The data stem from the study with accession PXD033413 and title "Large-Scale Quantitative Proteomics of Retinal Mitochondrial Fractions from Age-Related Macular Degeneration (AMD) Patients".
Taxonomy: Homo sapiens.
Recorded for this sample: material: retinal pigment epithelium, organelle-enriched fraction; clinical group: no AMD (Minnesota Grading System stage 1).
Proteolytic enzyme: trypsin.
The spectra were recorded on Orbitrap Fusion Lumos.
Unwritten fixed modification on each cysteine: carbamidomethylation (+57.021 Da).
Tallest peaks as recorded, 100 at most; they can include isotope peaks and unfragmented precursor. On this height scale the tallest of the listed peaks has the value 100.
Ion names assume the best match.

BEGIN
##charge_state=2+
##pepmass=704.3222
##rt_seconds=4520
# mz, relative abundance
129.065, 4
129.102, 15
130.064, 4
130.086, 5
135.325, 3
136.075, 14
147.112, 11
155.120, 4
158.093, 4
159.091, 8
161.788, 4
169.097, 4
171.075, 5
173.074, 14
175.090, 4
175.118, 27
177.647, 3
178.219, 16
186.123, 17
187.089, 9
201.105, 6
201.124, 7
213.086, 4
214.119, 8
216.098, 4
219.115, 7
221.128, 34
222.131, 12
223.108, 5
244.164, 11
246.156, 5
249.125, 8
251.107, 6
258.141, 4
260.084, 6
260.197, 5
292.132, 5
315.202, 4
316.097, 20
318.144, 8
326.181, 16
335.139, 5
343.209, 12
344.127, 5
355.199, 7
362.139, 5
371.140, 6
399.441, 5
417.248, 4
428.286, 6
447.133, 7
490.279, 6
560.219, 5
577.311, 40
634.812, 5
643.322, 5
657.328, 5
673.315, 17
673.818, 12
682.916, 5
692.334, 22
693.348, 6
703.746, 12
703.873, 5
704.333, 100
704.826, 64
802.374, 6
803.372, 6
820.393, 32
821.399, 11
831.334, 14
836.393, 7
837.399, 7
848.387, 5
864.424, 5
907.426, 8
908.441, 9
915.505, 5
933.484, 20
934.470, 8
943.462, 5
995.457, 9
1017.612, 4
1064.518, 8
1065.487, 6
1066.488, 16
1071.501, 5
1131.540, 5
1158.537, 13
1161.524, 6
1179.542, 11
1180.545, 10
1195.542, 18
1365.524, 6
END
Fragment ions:
- 158.093: y1-NH3+
- 175.118: y1+
- 219.115: a2+
- 246.156: y2+
- 326.181: y3-NH3+
- 343.209: y3+
- 344.127: b3+
- 490.279: y4+
- 577.311: y5+
- 692.334: y6+
- 802.374: y7-H2O+
- 803.372: y7-NH3+
- 820.393: y7+
- 821.399: y7+ isotope
- 831.334: b7+
- 933.484: y8+
- 1064.518: y9+
- 1161.524: y10+
Ranked matches:
1. M(+15.99)VD(-18.01)MLQDSFPAR, high, 85%
Mods: oxidation on M1 and dehydration on D3
Mass error: -1.7 ppm
Matched intensity: 25%
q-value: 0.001
Protein: Retinaldehyde-binding protein 1 (RLBP1, P12271)
Protein positions: 223-234
Organism: Homo sapiens
Residues whose order the peaks leave open: M1-V2